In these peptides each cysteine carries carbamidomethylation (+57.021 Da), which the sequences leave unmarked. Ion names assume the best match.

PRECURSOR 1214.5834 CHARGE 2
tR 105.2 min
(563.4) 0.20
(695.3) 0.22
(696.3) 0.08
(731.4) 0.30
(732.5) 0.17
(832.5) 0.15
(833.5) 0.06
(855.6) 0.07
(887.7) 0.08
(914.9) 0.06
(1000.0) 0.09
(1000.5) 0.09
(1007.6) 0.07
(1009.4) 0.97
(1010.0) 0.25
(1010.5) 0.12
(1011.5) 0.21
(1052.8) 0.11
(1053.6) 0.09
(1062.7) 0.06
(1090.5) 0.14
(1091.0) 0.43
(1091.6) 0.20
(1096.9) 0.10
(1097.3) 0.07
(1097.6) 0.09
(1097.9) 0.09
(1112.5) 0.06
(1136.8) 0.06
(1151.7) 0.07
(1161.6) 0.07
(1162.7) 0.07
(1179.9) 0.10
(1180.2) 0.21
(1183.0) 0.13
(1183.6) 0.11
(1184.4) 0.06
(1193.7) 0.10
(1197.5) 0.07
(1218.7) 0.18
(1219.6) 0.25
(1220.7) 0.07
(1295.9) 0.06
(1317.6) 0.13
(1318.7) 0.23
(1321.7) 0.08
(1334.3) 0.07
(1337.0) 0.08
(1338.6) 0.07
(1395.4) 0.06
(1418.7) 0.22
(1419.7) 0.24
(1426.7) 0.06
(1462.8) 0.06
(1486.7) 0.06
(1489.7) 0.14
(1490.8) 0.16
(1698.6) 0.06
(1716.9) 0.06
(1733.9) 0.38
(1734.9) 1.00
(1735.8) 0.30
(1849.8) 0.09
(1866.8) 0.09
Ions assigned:
| m/z | ion |
|---|---|
| 563.4 | y5 |
| 731.4 | y7 |
| 832.5 | y8 |
| 1090.5 | y10 |
| 1161.6 | y11 |
| 1218.7 | y12 |
| 1317.6 | y13 |
| 1418.7 | y14 |
| 1489.7 | y15 |
| 1733.9 | y17 |
| 1009.4 | y20++ |
| 1091.0 | y21++ |
| 695.3 | b6 |
| 1010.5 | b9 |
| 1338.6 | b13 |
| 1716.9 | y17-NH3 |
| 1000.0 | y20-H2O++ |
| 696.3 | b6 isotope |
| 732.5 | y7 isotope |
| 833.5 | y8 isotope |
| 1419.7 | y14 isotope |
| 1490.8 | y15 isotope |
Candidates:
1. FTYPADPFATVGAEETPAPVGYK: 99%
Modified residues: none
Elemental formula: C114H162N24O35
Calculated monoisotopic mass: 2427.1634 Da
Precursor mass error: -4.6 ppm
Protein's organism: Prymnesium parvum
Order taken from the database: F1-T2, P4-D6, P7-F8, P17-A18, P19-K23

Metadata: Species sampled: Prymnesium parvum. Sample details: strain: 12B1; material: lyophilized cell pellet; extract: tryptic peptides (urea/SDS lysate). The peptides come from proteins digested with trypsin. MS2 spectra: CID, acquired on Orbitrap Fusion. Low-resolution MS/MS; allow 0.5 m/z on fragment masses.